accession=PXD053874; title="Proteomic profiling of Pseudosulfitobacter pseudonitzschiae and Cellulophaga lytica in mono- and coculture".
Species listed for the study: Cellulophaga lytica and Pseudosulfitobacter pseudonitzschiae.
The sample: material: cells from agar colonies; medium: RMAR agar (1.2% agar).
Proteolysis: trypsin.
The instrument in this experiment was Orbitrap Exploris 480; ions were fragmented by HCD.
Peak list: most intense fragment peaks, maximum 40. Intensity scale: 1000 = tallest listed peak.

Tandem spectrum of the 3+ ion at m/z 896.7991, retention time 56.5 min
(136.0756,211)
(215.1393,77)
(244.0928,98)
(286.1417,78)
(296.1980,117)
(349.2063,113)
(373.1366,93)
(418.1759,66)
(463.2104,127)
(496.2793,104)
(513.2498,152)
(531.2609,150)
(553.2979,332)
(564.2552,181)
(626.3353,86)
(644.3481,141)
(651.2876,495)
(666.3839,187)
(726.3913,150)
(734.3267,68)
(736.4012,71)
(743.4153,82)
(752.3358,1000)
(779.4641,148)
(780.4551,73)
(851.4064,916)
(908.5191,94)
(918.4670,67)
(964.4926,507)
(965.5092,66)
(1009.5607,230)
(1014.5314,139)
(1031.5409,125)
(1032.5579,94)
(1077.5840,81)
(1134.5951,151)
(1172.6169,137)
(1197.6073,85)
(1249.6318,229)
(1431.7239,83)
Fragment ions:
- y5, 553.2979
- y9, 1009.5607
- immonium Y, 136.0756
- y6, 666.3839
- y7, 779.4641
- b10-NH3, 1014.5314
- y10, 1172.6169
- b10, 1031.5409
- b3-H2O, 296.1980
- y3, 349.2063
- y4, 496.2793
- y8, 908.5191
- internal NEE, 373.1366
- b2, 215.1393
- b9, 918.4670
First choice: LTVFANASNLLNEEYTEILGFTTK (90%)
Chemical formula: C122H190N28O40
Precursor error: +2.3 ppm
Matched intensity: 29%
Bonds covered: 11 of 23
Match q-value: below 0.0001
Organism: Cellulophaga lytica
Neutral mass: 2687.375 Da